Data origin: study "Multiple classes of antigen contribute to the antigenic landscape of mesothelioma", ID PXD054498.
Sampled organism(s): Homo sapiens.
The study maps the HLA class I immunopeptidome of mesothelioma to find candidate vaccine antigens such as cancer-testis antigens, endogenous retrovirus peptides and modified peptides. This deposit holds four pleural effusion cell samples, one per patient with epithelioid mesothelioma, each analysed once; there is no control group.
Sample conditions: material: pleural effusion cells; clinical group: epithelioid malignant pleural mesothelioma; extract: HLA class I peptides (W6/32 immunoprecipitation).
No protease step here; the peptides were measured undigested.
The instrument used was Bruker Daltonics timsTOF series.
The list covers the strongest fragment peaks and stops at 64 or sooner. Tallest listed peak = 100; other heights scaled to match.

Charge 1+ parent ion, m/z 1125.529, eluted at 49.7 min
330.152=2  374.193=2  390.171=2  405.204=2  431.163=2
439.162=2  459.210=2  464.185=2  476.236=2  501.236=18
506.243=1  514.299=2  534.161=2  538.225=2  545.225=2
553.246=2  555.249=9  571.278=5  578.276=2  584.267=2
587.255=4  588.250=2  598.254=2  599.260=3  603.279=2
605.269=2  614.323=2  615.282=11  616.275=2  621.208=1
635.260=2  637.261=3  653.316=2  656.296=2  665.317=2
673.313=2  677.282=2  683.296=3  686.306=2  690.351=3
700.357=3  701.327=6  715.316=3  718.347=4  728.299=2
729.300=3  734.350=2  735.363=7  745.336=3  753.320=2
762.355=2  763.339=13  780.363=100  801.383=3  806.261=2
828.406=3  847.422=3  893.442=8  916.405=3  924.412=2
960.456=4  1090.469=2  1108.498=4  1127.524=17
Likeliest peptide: MTIPQFQNF, probability 99%
Elemental formula: C52H76N12O14S
Theoretical neutral mass: 1124.5325 Da
Bonds covered: 6 of 8
Protein match: COMM domain-containing protein 6 (COMMD6, Q7Z4G1)
Protein's organism: Homo sapiens
Precursor neutral mass: 1124.522 Da
Peak annotations:
- 555.249: y4
- 683.296: y5
- 780.363: y6
- 893.442: y7
- 571.278: b5
- 718.347: b6
- 960.456: b8
- 390.171: y3-H2O
- 538.225: y4-NH3
- 763.339: y6-NH3
- 700.357: b6-H2O
- 701.327: b6-NH3
- 828.406: b7-H2O
- 690.351: a6
- 1108.498: prec-NH3
- 501.236: int(PQFQ)
- 615.282: int(PQFQN)
- 616.275: int(PQFQN) 13C